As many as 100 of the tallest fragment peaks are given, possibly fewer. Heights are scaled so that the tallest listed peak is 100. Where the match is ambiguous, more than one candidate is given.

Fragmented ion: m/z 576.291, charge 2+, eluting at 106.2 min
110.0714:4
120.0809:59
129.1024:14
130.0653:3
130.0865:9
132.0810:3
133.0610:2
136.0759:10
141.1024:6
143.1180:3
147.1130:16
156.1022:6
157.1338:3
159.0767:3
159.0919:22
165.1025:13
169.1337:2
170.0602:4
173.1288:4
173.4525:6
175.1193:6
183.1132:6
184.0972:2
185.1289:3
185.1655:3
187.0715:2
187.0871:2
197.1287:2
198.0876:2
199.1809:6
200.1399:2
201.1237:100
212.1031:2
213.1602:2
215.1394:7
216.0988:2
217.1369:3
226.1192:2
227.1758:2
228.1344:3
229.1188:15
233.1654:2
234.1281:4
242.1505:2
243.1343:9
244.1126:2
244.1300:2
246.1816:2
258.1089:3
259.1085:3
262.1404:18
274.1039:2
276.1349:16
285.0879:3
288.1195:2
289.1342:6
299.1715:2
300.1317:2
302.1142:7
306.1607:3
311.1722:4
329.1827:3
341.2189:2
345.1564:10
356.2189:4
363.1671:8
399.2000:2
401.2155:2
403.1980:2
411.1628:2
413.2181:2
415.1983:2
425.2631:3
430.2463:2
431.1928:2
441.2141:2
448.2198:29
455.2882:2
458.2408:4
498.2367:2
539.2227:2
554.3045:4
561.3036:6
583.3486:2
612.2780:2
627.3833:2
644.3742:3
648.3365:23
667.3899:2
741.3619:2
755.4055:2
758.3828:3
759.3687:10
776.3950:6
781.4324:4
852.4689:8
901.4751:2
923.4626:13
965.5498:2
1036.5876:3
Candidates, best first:
1) DIFQSIWDK [99%]
Modifications: none
Formula: C54H78N12O16
Theoretical neutral mass: 1150.5659 Da
Matched intensity: 62%
Bonds covered: 7 of 8
Annotated peaks: 120.0809 (imm. F) | 129.1024 (y1-H2O) | 130.0865 (y1-NH3) | 147.1130 (y1) | 159.0919 (imm. W) | 198.0876 (QS-H2O internal) | 201.1237 (a2) | 216.0988 (QS internal) | 229.1188 (b2) | 244.1300 (y2-H2O) | 262.1404 (y2) | 276.1349 (FQ internal) | 302.1142 (WD internal) | 311.1722 (QSI-H2O internal) | 329.1827 (QSI internal) | 345.1564 (FQS-H2O internal) | 363.1671 (FQS internal) | 415.1983 (IWD internal) | 431.1928 (y3-NH3) | 448.2198 (y3) | 561.3036 (y4) | 648.3365 (y5) | 758.3828 (y6-H2O) | 759.3687 (y6-NH3) | 776.3950 (y6) | 923.4626 (y7)
Likely interfering peptide: LELVQLMEQGNQVVK (3+, m/z 576.65): 243.1343 (b2) | 246.1816 (y2) | 356.2189 (b3) | 455.2882 (b4) | 583.3486 (b5) | 644.3742 (y6) | 901.4751 (y8)

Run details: Organism(s): Fusobacterium nucleatum subsp. nucleatum ATCC 23726. Sample details: strain: ATCC 23726; material: cells; genome: NZ_CP028109.1. Cleavage enzyme: trypsin. Note that the data were acquired on Orbitrap Fusion with HCD fragmentation.